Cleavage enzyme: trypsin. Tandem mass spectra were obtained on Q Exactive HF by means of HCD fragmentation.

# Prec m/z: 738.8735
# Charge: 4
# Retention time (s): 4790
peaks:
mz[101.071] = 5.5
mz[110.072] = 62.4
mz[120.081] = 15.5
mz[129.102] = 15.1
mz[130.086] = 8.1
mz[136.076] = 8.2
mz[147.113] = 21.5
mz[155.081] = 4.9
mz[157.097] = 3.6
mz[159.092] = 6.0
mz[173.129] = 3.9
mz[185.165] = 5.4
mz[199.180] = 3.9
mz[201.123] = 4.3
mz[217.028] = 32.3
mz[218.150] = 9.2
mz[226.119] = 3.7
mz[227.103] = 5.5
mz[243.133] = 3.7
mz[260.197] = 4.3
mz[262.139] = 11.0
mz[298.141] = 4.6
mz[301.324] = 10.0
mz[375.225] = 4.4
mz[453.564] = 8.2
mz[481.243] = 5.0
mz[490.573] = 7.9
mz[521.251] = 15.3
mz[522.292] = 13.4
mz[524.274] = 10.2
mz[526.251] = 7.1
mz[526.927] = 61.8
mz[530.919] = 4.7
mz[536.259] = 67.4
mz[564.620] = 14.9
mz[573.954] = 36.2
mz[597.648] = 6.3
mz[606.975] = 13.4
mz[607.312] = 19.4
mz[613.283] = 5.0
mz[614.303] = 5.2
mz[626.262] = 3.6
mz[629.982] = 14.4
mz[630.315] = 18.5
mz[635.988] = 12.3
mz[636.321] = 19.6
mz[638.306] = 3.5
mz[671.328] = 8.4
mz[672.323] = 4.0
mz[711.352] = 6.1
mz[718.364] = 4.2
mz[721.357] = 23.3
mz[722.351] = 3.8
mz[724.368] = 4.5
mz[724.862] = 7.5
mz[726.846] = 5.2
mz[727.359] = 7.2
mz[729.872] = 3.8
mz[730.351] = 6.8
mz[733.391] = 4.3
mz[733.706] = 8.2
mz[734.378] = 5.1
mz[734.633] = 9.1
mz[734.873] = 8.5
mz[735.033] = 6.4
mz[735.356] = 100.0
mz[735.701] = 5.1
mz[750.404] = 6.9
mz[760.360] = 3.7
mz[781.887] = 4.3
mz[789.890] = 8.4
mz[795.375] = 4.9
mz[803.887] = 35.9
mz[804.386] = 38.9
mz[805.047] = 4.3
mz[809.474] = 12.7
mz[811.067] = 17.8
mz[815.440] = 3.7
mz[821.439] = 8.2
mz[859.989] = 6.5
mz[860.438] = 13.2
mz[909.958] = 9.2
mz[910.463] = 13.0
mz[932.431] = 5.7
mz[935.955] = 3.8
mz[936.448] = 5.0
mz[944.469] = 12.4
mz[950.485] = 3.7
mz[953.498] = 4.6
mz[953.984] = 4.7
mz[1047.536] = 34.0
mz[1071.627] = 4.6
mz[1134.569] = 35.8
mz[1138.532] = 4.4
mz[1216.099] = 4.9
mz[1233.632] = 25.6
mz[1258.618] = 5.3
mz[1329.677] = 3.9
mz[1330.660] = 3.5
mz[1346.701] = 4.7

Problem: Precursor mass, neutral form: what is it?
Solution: The neutral mass is 2951.465 Da, from (m/z − 1.00728) × 4.

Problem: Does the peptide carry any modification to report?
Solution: Nope.

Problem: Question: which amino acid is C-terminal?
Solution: K, that is, lysine.

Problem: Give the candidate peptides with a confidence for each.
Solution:
* RWERFVHSENQHLVSPEALDFLDK - 0.99

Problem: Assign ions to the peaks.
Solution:
m/z 101.071: imm Q
m/z 110.072: imm H
m/z 120.081: imm F
m/z 129.102: y1-H2O
m/z 130.086: y1-NH3
m/z 147.113: y1
m/z 159.092: imm W
m/z 227.103: PE internal
m/z 262.139: y2
m/z 298.141: PEA internal
m/z 375.225: y3
m/z 490.573: b11+++
m/z 522.292: y4
m/z 524.274: y9++
m/z 526.251: PEALD internal
m/z 536.259: b12+++
m/z 573.954: b13+++
m/z 606.975: b14+++
m/z 607.312: b14+++ isotope
m/z 614.303: b9++
m/z 635.988: b15+++
m/z 636.321: b15+++ isotope
m/z 671.328: b10++
m/z 711.352: b17+++
m/z 726.846: b11-NH3++
m/z 734.378: precursor-H2O++++
m/z 734.633: precursor-H2O++++ isotope
m/z 735.033: b18+++
m/z 735.356: b11++
m/z 750.404: y6
m/z 795.375: b12-NH3++
m/z 803.887: b12++
m/z 804.386: b12++ isotope
m/z 811.067: b20+++
m/z 821.439: y7
m/z 909.958: b14++
m/z 910.463: b14++ isotope
m/z 944.469: b15-H2O++
m/z 950.485: y8
m/z 1047.536: y9
m/z 1134.569: y10
m/z 1216.099: b20++
m/z 1233.632: y11

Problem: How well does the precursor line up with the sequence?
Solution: Taking 738.8742 as the calculated m/z, the error equals -1.0 ppm.